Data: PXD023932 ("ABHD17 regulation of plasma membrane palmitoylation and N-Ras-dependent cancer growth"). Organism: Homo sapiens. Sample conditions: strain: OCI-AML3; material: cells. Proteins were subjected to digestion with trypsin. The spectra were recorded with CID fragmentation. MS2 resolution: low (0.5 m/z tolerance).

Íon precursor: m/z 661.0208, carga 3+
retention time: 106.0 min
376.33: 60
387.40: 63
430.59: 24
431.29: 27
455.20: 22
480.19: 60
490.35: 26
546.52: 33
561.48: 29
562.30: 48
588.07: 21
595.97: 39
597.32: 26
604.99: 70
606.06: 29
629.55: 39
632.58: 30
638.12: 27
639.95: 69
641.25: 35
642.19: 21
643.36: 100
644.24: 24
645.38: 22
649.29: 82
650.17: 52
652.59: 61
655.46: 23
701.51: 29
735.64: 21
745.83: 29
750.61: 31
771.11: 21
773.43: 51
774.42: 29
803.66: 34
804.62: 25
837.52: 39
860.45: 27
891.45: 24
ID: DK[TMT6plex]DISWFSPNGEK[TMT6plex] 99%
Mods: a TMT 6/10/11-plex tag on K2 and a TMT 6/10/11-plex tag on K13 | Molecular formula: C84[13C]8H139N19[15N]2O27 | Calculated mass: 1980.0358 Da | Precursor error: +2.4 ppm | Intensity explained: 33% | Backbone bonds with an ion: 6 of 12 | From protein: Neural cell adhesion molecule 1 (NCAM1, P13591) | Protein positions: 49-61 | Species: Homo sapiens | Precursor neutral mass: 1980.041 Da | Stretches of unproven order: D1-I4, W6-F7, P9-N10, G11-E12
Matched peaks: y1 = 376.33, y5++ = 387.40, b7++ = 561.48, y3 = 562.30, y8++ = 597.32, b8++ = 604.99, y9++ = 641.25, b4 = 701.51, y5 = 773.43, y5 M+1 = 774.42, b12++ = 803.66, y6 = 860.45